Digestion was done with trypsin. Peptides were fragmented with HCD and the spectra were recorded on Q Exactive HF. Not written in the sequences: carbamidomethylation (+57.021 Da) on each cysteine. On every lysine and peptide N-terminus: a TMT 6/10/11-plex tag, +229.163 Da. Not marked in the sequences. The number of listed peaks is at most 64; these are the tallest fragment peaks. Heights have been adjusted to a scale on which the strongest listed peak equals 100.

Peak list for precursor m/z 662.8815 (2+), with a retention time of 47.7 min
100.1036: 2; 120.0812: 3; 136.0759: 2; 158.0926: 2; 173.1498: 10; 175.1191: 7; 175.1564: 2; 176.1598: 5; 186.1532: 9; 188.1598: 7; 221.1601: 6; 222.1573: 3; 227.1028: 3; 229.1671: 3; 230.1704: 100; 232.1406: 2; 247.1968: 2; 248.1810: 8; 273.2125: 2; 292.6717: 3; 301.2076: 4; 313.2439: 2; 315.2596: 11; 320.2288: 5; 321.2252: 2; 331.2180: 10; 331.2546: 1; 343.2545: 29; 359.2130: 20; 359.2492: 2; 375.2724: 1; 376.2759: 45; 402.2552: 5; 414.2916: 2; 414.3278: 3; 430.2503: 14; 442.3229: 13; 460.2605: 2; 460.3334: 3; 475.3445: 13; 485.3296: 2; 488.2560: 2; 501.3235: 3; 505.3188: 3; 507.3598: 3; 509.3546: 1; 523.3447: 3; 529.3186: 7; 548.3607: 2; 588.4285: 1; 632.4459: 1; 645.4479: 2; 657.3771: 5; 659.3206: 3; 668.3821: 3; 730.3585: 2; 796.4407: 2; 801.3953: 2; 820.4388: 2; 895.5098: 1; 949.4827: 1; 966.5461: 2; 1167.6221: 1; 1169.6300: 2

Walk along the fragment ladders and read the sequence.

The precursor has m/z 662.8815 and charge 2+, which gives a neutral mass of 1323.748 Da.

Series: y; read from: C-terminus; start: water plus a proton (19.018):
y1 376.2759: +357.2581 = K(+229.16)
y2 505.3188: +129.0429 = E
y3 668.3821: +163.0633 = Y
y4 796.4407: +128.0586 = Q
y5 895.5098: +99.0691 = V
y6 966.5461: +71.0363 = A
What remains between the final y ion and the whole peptide (MH+)? 358.21 = E with the terminal +229.16

b series, read from the N-terminus, starting from a proton (1.007):
b1 359.2130: +358.2057 = E with the terminal +229.16
b2 430.2503: +71.0373 = A
b3 529.3186: +99.0683 = V
b4 657.3771: +128.0585 = Q
b5 820.4388: +163.0617 = Y
b6 949.4827: +129.0439 = E
End of the b ladder to MH+ - H2O: 357.26 = K(+229.16)

Match = EAVQYEK, mass (calc.) = 1323.744 Da.

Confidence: confident, 99%
Peak labels: immonium Y = 136.0759; tag ion = 230.1704; a1 = 331.2180; b1 = 359.2130; y1-NH3 = 359.2492; y1 = 376.2759; a2 = 402.2552; b2 = 430.2503; a3 = 501.3235; y2 = 505.3188; b3 = 529.3186; b4 = 657.3771; y3 = 668.3821; y4 = 796.4407; b5 = 820.4388; y5 = 895.5098; b6 = 949.4827; y6 = 966.5461